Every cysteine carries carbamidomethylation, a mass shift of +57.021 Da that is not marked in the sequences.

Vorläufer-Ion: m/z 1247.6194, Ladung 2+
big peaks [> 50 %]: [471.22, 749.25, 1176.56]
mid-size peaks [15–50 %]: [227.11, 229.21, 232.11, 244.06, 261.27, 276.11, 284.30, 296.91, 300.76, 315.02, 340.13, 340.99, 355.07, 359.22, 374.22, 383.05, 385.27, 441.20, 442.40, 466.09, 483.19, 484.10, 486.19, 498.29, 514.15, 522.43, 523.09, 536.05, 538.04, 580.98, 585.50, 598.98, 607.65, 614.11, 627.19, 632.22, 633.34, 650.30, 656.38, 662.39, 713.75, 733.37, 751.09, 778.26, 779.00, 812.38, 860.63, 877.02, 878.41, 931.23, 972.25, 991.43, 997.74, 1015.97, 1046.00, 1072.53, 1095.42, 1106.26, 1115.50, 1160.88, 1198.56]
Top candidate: MDFKQEVLDVLAEVCQDDIVK (confidence 90%)
Molecular formula: C108H176N26O37S2 | Calculated monoisotopic mass: 2493.2131 Da | Precursor error: +4.5 ppm | Intensity explained: 14% | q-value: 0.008 | Taxon: Bacillus subtilis | Neutral mass: 2493.224 Da | Order not fixed by the main ion series: M1-K4, E6-V7, V10-L11, A12-D18, I19-K21
Peaks accounted for:
- y3, 359.22
- b4, 522.43
- b5-H2O, 632.22
- b5, 650.30
- b7, 878.41
- b8, 991.43
- b9, 1106.26
- y10, 1176.56

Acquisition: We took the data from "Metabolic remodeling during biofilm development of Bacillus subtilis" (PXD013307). Sample from Bacillus subtilis subsp. subtilis NCIB 3610 = ATCC 6051 = DSM 10. Sample details: strain: NCIB 3610; material: pellicle biofilm cells; time: 28 h. The protease here was trypsin. These are HCD spectra. Fragment masses are of low resolution, good to about 0.5 m/z.